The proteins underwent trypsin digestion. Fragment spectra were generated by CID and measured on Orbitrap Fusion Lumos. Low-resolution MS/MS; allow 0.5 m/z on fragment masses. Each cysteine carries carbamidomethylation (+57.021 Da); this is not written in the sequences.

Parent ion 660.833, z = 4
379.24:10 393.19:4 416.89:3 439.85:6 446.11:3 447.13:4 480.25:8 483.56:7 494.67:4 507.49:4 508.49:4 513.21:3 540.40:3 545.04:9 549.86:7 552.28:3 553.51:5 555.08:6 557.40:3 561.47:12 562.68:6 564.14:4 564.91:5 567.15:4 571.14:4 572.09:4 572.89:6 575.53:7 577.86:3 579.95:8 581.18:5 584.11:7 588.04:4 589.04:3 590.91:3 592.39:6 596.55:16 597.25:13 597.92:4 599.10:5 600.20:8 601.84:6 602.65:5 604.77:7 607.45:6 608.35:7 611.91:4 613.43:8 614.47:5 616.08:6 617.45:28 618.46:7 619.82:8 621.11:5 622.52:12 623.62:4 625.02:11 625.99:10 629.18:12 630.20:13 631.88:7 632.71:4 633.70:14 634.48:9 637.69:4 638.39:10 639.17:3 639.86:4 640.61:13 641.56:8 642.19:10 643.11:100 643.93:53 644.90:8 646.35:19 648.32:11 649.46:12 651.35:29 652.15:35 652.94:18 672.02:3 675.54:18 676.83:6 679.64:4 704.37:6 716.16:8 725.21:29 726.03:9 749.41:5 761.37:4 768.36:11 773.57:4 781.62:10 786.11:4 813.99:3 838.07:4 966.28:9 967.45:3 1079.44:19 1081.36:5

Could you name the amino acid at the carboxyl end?
Arginine (R)

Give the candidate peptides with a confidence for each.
{"TGVDTEAEYIIVDLDKPAETTGFR": 0.99}

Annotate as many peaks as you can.
379.24 is y3+ +GFR | 480.25 is y4+ +T | 561.47 is y10++ | 675.54 is y12++ +DL | 725.21 is y13++ +V | 1079.44 is b10+ | 646.35 is b12++ or a7+ | 781.62 is y14++ or y7+ | 966.28 is b9+ or b18++

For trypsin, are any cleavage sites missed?
Missed sites: 0.

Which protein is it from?
Phage major tail protein, TP901-1 family (NCTC503_02179, A0A4U9RSA4, Hathewaya histolytica), residues 84 to 107.